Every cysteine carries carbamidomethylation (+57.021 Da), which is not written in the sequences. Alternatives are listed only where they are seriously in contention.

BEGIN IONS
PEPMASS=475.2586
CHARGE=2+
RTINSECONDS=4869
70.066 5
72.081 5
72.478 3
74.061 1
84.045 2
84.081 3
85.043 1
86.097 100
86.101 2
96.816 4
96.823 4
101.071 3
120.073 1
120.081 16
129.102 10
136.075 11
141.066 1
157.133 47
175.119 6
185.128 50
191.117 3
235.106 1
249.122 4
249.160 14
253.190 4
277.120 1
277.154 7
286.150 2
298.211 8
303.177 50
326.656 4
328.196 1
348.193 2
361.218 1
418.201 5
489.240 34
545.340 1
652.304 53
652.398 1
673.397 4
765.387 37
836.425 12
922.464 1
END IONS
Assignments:
175.119  y1
303.177  y2
418.201  y3
489.240  y4
652.304  y5
326.656  y5++
765.387  y6
836.425  y7
185.128  b2
298.211  b3
286.150  y2-NH3
157.133  a2
235.106  internal YA
249.160  internal LY-CO
277.154  internal LY
348.193  internal ALY
84.045  imm. Q-NH3
86.097  imm. L/I
101.071  imm. Q
136.075  imm. Y
Suggested sequence: LALYADQR
ID confidence: high, 99%
Mods: none
Theoretical neutral mass: 948.5029 Da
Mass error: -0.2 ppm
Bond coverage: 7 of 7
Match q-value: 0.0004
Order not fixed by the main ion series: none

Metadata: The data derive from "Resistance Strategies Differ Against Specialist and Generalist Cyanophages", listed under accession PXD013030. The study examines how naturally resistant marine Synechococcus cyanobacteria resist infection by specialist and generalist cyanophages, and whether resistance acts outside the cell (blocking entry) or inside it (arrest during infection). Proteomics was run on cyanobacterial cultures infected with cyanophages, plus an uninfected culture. Recorded for this sample: organism: Synechococcus; treatment: cyanophage infection. enzyme=trypsin. Mass spectrometer Q Exactive, fragmentation HCD.